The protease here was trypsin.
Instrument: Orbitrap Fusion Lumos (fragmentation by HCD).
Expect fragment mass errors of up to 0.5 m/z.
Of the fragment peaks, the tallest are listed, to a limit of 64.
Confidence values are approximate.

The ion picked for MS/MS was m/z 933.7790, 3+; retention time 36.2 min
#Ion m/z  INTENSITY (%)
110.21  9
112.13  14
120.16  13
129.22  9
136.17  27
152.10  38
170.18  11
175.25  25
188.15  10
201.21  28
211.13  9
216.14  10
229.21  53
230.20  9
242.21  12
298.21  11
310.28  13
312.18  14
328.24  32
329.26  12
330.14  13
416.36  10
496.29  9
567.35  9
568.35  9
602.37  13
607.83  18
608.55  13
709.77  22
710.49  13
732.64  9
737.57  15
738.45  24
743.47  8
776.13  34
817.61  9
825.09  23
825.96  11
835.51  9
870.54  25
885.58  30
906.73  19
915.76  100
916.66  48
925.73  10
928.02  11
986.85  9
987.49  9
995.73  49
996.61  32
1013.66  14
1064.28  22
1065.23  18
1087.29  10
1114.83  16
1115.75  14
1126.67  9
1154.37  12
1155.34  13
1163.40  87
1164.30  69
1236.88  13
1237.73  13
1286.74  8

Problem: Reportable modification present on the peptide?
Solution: Yes, record carbamidomethylation on C8 and carbamidomethylation on C11.

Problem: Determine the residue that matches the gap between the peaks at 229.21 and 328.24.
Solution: Taking the difference yields 99.03, in agreement with valine (V), residue mass 99.07.

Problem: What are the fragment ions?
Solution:
915.76	y17²⁺
1163.40	y21²⁺
229.21	b2
995.73	y18²⁺
776.13	y21³⁺
328.24	b3
201.21	a2
175.25	y1
825.09	y22³⁺
1064.28	y19²⁺
1114.83	y20²⁺
737.57	y14²⁺
310.28	b3-H2O
1236.88	y22²⁺
602.37	y6
120.16	imm(F)
928.02	prec-H2O³⁺
416.36	y4
211.13	b2-H2O
817.61	y15²⁺
110.21	imm(H)

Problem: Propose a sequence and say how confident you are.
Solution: EVVFPTHC[Carbamidomethyl]PVC[Carbamidomethyl]GSDVERVEGEAVAR - 0.99